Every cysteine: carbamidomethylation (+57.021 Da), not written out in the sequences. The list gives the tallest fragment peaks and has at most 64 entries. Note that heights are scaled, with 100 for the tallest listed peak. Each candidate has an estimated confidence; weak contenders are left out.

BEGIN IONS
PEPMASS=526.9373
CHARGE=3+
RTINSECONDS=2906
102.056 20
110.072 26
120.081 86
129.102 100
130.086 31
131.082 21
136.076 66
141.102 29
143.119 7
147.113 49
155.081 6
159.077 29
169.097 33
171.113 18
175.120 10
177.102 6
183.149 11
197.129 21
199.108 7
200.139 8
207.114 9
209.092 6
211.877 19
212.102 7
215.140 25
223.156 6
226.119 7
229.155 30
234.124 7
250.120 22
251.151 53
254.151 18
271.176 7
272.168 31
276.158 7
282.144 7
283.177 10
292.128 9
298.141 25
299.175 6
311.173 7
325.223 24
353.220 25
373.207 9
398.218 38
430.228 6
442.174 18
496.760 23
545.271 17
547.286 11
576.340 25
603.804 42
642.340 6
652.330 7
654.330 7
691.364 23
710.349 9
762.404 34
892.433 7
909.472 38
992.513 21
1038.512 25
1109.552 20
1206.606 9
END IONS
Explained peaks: 102.056 is imm(E), 120.081 is imm(F), 129.102 is y1-H2O, 130.086 is y1-NH3, 131.082 is a2, 147.113 is y1, 159.077 is b2, 229.155 is y2-NH3, 254.151 is b3-H2O, 298.141 is int(PAE), 373.207 is b4, 430.228 is int(SDKV), 576.340 is y5, 603.804 is y11(2+), 652.330 is b7-H2O, 654.330 is y12(2+), 691.364 is y6, 762.404 is y7, 909.472 is y8, 1038.512 is y9, 1109.552 is y10, 1206.606 is y11
Leading candidate: TGLTPAEFADSDKVK 99%
Mods: none; Elemental formula: C69H111N17O25; Precursor mass error: -2.3 ppm; Share of listed intensity explained: 49%; Backbone bonds with an ion: 10 of 14; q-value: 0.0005; Measured neutral mass: 1577.790 Da; Stretches of unproven order: T1-G2, S11-V14

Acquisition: The specimen is from Clostridioides difficile 630. Recorded for this sample: strain: 630; material: spores; extract: total spore proteins, urea 8 M. The digest was prepared with trypsin. Tandem mass spectra were obtained on Q Exactive HF by means of HCD fragmentation.